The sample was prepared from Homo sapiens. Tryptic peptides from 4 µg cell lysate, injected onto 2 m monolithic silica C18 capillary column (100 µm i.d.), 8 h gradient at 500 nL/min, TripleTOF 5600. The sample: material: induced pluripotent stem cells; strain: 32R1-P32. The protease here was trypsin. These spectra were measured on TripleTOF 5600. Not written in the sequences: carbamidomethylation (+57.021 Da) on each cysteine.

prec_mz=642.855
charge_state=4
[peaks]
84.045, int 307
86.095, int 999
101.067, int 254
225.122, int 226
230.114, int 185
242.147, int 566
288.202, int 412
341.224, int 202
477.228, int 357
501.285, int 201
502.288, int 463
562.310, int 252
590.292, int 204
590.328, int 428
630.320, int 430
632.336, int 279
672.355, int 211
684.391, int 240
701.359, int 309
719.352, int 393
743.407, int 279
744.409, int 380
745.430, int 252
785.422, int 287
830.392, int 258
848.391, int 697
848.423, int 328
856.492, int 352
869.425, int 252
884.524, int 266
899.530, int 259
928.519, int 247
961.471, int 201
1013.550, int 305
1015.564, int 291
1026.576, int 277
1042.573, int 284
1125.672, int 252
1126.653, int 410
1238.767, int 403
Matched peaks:
  477.228 y5
  719.352 y7
  848.391 y8
  961.471 y9
  743.407 y20+++
  242.147 b2
  341.224 b3
  1026.576 b9
  1125.672 b10
  230.114 y5-H2O++
  701.359 y7-H2O
  830.392 y8-H2O
  225.122 b2-NH3
  84.045 imm E-H2O
  86.095 imm L/I
Leading candidate: IQVLTDKIDVLLQQIEELGSEGK - 90%
Formula: C113H194N28O39 | Intensity explained: 42% | Bonds covered: 8 of 22 | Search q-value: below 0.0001 | Protein: Luc7-like protein 3 (LUC7L3, O95232)